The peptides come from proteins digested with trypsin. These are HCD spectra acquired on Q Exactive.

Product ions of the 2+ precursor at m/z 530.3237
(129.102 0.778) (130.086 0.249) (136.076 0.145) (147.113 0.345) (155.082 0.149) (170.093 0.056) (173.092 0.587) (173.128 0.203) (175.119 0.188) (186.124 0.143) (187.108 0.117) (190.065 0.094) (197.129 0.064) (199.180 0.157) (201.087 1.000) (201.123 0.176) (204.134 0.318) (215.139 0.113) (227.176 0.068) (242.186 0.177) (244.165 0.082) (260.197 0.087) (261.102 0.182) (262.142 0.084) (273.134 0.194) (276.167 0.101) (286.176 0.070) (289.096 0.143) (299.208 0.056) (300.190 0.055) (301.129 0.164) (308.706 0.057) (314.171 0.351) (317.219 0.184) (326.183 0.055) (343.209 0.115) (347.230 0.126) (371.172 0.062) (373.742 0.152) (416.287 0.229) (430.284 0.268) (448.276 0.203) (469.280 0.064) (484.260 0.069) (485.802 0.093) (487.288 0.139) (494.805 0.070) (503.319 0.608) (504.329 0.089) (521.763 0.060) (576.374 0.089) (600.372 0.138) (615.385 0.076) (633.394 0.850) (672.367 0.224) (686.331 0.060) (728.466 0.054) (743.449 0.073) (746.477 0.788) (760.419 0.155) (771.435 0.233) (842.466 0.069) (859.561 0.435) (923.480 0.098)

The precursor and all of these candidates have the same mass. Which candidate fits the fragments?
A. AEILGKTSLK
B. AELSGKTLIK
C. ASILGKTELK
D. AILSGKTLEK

A, that is, AEILGKTSLK. Series b and y, matched ions: 13 for A, 9 for B, 3 for C and 2 for D.

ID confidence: 99%
Fragment matches: {"147.113": "y1", "260.197": "y2", "347.230": "y3", "448.276": "y4", "576.374": "y5", "633.394": "y6", "746.477": "y7", "373.742": "y7++", "859.561": "y8", "430.284": "y8++", "494.805": "y9++", "201.087": "b2", "314.171": "b3", "129.102": "y1-H2O", "130.086": "y1-NH3", "242.186": "y2-H2O", "615.385": "y6-H2O", "728.466": "y7-H2O", "485.802": "y9-H2O++", "173.092": "a2", "286.176": "a3", "173.128": "SL-CO internal", "186.124": "GK internal", "199.180": "IL-CO internal", "201.123": "SL internal", "227.176": "IL internal", "299.208": "LGK internal"}